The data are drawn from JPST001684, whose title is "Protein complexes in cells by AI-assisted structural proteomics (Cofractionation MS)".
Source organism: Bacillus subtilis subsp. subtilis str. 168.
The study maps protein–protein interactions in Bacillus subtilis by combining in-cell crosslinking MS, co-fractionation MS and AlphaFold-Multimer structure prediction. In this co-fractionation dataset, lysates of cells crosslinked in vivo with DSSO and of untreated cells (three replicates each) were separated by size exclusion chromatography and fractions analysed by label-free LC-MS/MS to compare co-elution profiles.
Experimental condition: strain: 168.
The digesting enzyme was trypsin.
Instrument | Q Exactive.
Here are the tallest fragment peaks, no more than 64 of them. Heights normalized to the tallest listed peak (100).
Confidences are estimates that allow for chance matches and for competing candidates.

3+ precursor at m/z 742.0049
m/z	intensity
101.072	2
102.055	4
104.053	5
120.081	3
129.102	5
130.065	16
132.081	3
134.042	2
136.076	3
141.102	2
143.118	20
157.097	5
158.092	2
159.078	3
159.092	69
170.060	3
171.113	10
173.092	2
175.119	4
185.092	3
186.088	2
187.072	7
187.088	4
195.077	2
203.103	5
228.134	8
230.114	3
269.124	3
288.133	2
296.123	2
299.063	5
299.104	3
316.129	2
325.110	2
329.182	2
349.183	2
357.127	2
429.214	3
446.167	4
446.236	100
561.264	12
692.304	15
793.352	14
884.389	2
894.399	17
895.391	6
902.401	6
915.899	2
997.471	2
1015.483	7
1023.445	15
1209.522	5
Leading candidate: GLGEMNATQLWETTMDPSSR
Assignment confidence: 0.99
Elemental formula: C92H146N26O34S2
Calculated monoisotopic mass: 2222.9936 Da
Mass error: -0.3 ppm
Bond coverage: 12 of 19
Protein: DNA gyrase subunit B (gyrB, P05652)
Taxon: Bacillus subtilis
Measured neutral mass: 2222.993 Da
Order not fixed by the main ion series: G1-L2, E4-Q9
Annotated peaks:
101.072	Imm-Q
102.055	Imm-E
104.053	Imm-M
143.118	a2
157.097	internal PS-CO
158.092	y1-NH3
159.078	internal GE-CO
159.092	Imm-W
171.113	b2
173.092	internal AT
175.119	y1
185.092	internal PS
186.088	internal NA
187.072	internal GE
203.103	internal TT
228.134	b3
230.114	internal TQ
288.133	internal WE-CO
316.129	internal WE
349.183	y3
429.214	y4-NH3
446.236	y4
561.264	y5
692.304	y6
793.352	y7
884.389	b9-H2O
894.399	y8
902.401	b9
997.471	b10-H2O
1015.483	b10
1023.445	y9
1209.522	y10